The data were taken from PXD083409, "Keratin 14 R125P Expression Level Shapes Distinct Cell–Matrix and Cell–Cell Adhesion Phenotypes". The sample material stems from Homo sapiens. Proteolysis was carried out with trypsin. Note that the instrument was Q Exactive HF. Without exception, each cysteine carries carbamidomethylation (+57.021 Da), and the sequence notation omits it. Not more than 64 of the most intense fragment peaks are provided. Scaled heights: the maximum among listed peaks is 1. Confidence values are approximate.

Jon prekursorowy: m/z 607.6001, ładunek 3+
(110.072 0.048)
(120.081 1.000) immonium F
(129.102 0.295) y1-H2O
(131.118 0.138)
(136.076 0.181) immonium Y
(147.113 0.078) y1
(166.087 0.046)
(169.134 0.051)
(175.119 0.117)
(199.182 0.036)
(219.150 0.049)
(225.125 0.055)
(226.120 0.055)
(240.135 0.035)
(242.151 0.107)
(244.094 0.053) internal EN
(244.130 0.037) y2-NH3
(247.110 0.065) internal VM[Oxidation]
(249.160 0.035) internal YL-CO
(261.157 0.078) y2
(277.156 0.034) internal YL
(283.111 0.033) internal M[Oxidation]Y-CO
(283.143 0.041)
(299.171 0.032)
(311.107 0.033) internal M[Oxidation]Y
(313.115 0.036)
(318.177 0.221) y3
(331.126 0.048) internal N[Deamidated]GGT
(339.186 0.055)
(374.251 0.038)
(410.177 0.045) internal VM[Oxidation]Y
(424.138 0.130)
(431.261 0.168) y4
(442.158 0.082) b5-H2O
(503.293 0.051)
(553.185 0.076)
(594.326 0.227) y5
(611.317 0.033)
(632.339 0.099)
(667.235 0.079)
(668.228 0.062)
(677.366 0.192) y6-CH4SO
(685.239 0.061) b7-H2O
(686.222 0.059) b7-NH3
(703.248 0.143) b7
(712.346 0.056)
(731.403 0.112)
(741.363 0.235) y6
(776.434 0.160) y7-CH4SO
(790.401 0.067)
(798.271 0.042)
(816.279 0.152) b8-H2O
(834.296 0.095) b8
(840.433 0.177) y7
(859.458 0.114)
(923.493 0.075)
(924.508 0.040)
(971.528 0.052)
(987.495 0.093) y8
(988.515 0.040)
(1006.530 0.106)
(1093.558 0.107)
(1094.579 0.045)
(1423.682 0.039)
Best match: EN[Deamidated]GGTENMFVM[Oxidation]YLGNK
Reliability: 0.50
Other contenders: ENGGTEN[Deamidated]MFVM[Oxidation]YLGNK - 0.15
Precursor neutral mass: 1819.778 Da